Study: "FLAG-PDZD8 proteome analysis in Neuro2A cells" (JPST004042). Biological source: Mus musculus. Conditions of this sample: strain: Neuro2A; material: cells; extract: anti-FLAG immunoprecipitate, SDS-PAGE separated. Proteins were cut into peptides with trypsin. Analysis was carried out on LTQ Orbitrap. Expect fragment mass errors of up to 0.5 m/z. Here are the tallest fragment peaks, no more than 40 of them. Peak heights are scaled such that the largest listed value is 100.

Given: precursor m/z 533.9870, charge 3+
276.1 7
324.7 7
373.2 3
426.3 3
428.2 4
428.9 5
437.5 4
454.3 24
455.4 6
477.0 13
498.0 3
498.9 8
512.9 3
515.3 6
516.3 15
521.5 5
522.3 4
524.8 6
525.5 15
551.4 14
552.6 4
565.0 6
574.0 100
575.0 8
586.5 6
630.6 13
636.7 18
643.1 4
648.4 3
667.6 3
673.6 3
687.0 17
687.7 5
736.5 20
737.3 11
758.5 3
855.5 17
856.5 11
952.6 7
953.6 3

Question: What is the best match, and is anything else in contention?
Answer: KVLLPPPPADKPAEK
Estimated confidence: 0.99

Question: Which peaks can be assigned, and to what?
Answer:
276.1 → y2
324.7 → b6 2+
373.2 → b7 2+
428.2 → y8 2+
454.3 → b4
455.4 → b4 M+1
477.0 → y9 2+
516.3 → y10-H2O 2+
525.5 → y10 2+
551.4 → b5
552.6 → b5 M+1
574.0 → y11 2+
630.6 → y12 2+
648.4 → b6
687.0 → y13 2+
736.5 → y14 2+
758.5 → y7
855.5 → y8
856.5 → y8 M+1
952.6 → y9
953.6 → y9 M+1